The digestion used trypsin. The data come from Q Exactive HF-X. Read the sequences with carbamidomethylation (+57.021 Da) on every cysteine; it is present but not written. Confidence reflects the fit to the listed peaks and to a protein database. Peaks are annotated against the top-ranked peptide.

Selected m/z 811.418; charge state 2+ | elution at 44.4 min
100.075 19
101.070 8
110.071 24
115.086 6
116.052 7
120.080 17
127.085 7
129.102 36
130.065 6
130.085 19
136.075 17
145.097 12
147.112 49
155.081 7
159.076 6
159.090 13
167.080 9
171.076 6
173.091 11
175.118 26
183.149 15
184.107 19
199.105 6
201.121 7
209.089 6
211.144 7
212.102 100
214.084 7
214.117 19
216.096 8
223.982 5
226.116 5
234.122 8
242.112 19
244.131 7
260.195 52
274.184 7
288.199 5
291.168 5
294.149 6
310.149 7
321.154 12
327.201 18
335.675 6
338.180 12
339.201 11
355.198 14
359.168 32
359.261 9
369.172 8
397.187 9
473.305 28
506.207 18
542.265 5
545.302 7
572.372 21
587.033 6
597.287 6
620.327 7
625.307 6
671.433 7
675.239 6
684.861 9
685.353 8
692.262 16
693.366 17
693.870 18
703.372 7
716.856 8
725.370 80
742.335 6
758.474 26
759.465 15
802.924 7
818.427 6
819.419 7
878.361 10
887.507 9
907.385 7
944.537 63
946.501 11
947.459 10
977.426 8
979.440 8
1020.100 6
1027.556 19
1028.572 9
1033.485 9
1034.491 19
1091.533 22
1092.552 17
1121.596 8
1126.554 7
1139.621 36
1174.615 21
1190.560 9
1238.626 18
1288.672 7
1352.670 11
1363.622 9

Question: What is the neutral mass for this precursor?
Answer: Applying (m/z − 1.00728) × 2 yields 1620.821 Da.

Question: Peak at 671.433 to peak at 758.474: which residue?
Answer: Taking the difference yields 87.041, in agreement with serine (S), residue mass 87.032.

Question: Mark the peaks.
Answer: {"147.112": "y1 +K", "260.195": "y2 +L", "359.261": "y3 +V", "473.305": "y4 +N", "572.372": "y5 +V", "671.433": "y6 +V", "758.474": "y7 +S", "887.507": "y8 +E", "944.537": "y9 +G", "1238.626": "y11 +FM[Oxidation]", "1352.670": "y12 +N", "725.370": "y13^2 +P", "173.091": "b2 +AT", "129.102": "y1-H2O", "130.085": "y1-NH3", "1288.672": "y12-CH4SO", "693.366": "y13-CH4SO^2", "716.856": "y13-NH3^2", "155.081": "b2-H2O", "145.097": "a2", "327.201": "int(NVL)", "359.168": "int(PNF)", "506.207": "int(PNFM[Oxidation])", "692.262": "int(PNFM[Oxidation]GE)", "120.080": "F immonium", "693.870": "y13-CH4SO^2 13C"}

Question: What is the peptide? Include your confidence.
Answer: ATPNFM[Oxidation]GESVVNVLK (confident)

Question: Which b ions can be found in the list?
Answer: b2.

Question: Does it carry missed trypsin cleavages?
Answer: Zero missed sites.

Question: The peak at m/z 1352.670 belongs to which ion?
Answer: The peak at m/z 1352.670 comes from y12, that is, the last 12 residues (NFMGESVVNVLK), charge 1+.